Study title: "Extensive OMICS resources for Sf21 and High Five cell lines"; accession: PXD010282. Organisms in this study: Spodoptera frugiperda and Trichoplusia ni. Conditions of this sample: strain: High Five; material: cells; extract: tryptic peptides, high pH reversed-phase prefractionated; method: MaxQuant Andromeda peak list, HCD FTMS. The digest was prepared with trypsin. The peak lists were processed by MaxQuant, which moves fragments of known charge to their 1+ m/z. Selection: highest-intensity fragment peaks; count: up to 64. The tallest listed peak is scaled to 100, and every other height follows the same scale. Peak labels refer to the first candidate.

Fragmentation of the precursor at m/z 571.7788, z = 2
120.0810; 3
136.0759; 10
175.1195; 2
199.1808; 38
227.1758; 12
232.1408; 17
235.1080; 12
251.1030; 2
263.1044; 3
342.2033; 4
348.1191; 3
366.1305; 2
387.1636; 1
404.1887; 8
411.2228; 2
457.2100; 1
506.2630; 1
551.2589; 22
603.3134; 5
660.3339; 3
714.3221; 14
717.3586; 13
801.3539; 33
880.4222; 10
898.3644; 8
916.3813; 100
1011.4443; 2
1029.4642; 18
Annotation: 175.1195 [y1+] | 232.1408 [y2+] | 404.1887 [y4+] | 551.2589 [y5+] | 714.3221 [y6+] | 801.3539 [y7+] | 916.3813 [y8+] | 1029.4642 [y9+] | 227.1758 [b2+] | 342.2033 [b3+] | 387.1636 [y4-NH3+] | 898.3644 [y8-H2O+] | 411.2228 [b4-H2O+] | 199.1808 [a2+] | 251.1030 [int(SY)] | 348.1191 [int(DSY-H2O)] | 366.1305 [int(DSY)] | 120.0810 [Imm-F] | 136.0759 [Imm-Y]
Ranked matches:
#1 LLDSYFGDGR, probability 0.99
Protein match: S-adenosylmethionine decarboxylase proenzyme (LOC113503990, A0A7E5WP75)
Residues: 140-149
Species: Trichoplusia ni
Observed mass: 1141.543 Da
Residues the ladder does not order: G7-D8